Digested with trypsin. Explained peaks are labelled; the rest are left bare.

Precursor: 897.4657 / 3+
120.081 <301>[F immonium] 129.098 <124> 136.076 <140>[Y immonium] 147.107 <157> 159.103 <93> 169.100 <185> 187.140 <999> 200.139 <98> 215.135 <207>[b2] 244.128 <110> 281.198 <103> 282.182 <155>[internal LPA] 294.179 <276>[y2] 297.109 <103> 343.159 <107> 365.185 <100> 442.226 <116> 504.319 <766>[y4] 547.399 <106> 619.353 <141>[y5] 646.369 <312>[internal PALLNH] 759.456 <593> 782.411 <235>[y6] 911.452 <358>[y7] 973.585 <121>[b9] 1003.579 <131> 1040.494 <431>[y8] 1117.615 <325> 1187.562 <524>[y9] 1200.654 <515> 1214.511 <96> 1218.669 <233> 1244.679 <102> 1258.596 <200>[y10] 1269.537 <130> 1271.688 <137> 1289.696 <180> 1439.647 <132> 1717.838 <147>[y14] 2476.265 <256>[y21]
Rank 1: TLPALLNHLPFNTAFEEYDPIFK 90%
Modified residues: none | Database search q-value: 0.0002 | Precursor neutral mass: 2689.375 Da | Specificity: one end was not made by the enzyme | Residues whose order the peaks leave open: T1-L2, P3-L9, P10-T13, P20-I21, F22-K23